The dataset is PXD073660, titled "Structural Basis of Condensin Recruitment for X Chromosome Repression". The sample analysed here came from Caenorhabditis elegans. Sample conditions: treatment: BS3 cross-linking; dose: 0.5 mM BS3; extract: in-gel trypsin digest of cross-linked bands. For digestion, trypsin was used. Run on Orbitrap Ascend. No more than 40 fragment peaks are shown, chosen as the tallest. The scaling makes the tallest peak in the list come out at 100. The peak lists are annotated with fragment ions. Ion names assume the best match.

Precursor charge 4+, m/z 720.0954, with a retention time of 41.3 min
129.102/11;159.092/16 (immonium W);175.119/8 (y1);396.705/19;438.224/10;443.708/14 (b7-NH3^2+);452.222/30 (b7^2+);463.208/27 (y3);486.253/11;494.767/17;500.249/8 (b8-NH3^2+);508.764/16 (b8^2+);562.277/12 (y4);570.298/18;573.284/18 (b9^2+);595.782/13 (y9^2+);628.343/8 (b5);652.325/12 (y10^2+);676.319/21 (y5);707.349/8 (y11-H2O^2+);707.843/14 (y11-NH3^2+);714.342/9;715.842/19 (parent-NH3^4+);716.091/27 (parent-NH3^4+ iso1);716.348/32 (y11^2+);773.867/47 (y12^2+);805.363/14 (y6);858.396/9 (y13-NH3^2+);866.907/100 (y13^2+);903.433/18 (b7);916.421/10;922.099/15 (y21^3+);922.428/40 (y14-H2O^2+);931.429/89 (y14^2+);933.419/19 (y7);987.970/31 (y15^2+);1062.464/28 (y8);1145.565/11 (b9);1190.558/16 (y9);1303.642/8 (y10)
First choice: ISK(cam)QNM(ox)QLEWDQLKEQENVC(cam)QR [tentative, 50%] / (cam)-ISKQNM(ox)QLEWDQLKEQENVC(cam)QR [doubtful, 20%]
Positional isomers that this scan does not fully resolve.